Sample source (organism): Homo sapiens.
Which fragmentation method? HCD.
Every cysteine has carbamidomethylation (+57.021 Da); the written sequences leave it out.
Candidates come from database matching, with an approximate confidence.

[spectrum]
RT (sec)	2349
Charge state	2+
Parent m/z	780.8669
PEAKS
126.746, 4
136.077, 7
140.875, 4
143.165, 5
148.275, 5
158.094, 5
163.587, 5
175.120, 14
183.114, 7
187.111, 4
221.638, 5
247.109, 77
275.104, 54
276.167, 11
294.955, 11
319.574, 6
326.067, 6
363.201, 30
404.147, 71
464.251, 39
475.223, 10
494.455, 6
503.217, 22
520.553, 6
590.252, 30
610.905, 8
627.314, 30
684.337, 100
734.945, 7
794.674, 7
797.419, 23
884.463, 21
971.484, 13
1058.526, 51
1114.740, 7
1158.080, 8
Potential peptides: {"[Gln->pyro-Glu]-QYEVSSSLGYTSTR": "99%"}
Mass error: +5.7 ppm | Bonds covered: 12 of 13 | Source protein: GATOR1 complex protein DEPDC5 (DEPDC5, O75140) | Protein positions: 542-555
Ion assignments: 175.120 is y1+, 276.167 is y2+, 363.201 is y3+, 464.251 is y4+, 627.314 is y5+, 684.337 is y6+, 797.419 is y7+, 884.463 is y8+, 971.484 is y9+, 1058.526 is y10+, 275.104 is b2+, 404.147 is b3+, 503.217 is b4+, 590.252 is b5+, 158.094 is y1-NH3+, 247.109 is a2+, 475.223 is a4+, 187.111 is internal-VS, 136.077 is imm(Y)